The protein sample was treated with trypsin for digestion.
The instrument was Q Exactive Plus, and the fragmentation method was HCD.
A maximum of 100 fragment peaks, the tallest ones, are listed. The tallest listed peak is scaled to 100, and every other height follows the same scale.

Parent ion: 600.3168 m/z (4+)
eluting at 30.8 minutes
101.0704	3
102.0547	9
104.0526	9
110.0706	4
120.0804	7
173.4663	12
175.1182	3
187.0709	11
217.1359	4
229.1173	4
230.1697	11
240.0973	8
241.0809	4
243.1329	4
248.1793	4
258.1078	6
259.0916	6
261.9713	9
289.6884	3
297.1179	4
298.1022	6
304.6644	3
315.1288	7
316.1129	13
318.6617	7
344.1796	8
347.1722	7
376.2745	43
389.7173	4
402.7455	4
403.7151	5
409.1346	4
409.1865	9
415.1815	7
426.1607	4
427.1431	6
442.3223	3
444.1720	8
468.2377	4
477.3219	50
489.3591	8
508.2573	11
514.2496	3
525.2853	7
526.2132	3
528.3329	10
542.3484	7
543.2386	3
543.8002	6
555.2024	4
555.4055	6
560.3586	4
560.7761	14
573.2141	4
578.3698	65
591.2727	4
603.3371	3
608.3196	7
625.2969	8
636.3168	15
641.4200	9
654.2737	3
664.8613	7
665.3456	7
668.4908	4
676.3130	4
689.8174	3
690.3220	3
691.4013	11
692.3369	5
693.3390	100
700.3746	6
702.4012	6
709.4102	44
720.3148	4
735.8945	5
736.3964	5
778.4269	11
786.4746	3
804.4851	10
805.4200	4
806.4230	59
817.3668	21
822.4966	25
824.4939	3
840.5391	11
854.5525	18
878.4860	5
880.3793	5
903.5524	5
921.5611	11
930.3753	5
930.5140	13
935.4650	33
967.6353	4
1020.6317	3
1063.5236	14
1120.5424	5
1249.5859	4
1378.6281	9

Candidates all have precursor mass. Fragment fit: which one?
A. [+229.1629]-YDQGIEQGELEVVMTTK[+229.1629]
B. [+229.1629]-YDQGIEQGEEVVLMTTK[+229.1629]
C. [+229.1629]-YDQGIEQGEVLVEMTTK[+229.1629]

[+229.1629]-YDQGIEQGEEVVLMTTK[+229.1629], choice B.

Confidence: high, 99%
Fragment assignments: 101.0704 Imm-Q | 102.0547 Imm-E | 104.0526 Imm-M | 187.0709 int GE | 229.1173 int EV | 230.1697 intact tag | 240.0973 int EQ-H2O | 241.0809 int EE-H2O | 243.1329 int IE | 258.1078 int EQ | 259.0916 int EE | 289.6884 y3 2+ | 297.1179 int EQG-H2O | 298.1022 int GEE-H2O | 315.1288 int EQG | 316.1129 int GEE | 376.2745 y1 | 402.7455 y5-H2O 2+ | 415.1815 int GEEV | 444.1720 int EQGE | 477.3219 y2 | 508.2573 b2 | 560.3586 y3-H2O | 578.3698 y3 | 608.3196 a3 | 636.3168 b3 | 665.3456 a4 | 676.3130 b4-NH3 | 691.4013 y4-H2O | 693.3390 b4 | 709.4102 y4 | 778.4269 a5 | 804.4851 y5-H2O | 806.4230 b5 | 822.4966 y5 | 903.5524 y6-H2O | 921.5611 y6 | 935.4650 b6 | 1020.6317 y7 | 1063.5236 b7 | 1120.5424 b8 | 1249.5859 b9 | 1378.6281 b10